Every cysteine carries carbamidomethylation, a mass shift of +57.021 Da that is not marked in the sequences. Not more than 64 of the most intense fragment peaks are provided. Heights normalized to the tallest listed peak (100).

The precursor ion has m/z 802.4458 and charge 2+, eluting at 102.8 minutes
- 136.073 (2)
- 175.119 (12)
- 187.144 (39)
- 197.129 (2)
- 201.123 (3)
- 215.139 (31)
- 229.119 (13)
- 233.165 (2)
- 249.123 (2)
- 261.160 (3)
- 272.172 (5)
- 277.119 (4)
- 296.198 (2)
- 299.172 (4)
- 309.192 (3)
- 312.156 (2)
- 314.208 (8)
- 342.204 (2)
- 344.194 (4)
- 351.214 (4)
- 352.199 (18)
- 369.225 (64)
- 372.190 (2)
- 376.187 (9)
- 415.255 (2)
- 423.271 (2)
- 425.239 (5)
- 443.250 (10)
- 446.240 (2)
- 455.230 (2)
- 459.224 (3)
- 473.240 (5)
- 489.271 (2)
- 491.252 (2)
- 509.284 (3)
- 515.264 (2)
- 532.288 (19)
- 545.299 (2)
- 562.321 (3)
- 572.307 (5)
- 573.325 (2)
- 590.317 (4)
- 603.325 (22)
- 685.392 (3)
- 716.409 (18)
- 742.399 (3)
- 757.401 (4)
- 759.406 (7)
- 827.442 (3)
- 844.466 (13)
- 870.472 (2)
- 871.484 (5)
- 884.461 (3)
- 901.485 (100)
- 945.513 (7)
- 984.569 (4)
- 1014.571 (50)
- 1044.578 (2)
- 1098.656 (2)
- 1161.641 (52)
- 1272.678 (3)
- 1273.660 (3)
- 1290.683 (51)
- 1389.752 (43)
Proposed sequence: TIVEFLGQIAYPPR - 99%
Modifications: none
Formula: C76H118N18O20
Calculated mass: 1602.8770 Da
Matched intensity: 91%
Cleavages seen: 12 of 13
Source protein: Cytosol aminopeptidase (g.22071, A0A1B6F9Z0)
Location: 527-540
Precursor neutral mass: 1602.877 Da
Fragment ions: immonium Y 136.073, y1 175.119, a2 187.144, b2-H2O 197.129, internal VE-CO 201.123, b2 215.139, internal VE 229.119, internal FL-CO 233.165, internal EF-CO 249.123, internal FL 261.160, y2 272.172, internal EF 277.119, b3-H2O 296.198, internal LGQ 299.172, b3 314.208, internal IVE 342.204, y3-H2O 351.214, y3-NH3 352.199, y3 369.225, internal VEF 376.187, a4 415.255, b4-H2O 425.239, b4 443.250, internal FLGQ 446.240, internal IVEF 489.271, y4-NH3 515.264, y4 532.288, a5 562.321, b5-H2O 572.307, b5 590.317, y5 603.325, b6-H2O 685.392, y6 716.409, y7-NH3 827.442, y7 844.466, b8-H2O 870.472, y8-NH3 884.461, y8 901.485, y9 1014.571, y10 1161.641, y11-H2O 1272.678, y11-NH3 1273.660, y11 1290.683, y12 1389.752

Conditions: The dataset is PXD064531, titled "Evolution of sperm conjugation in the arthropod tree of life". Enzyme: trypsin. MS used: Orbitrap Fusion Lumos.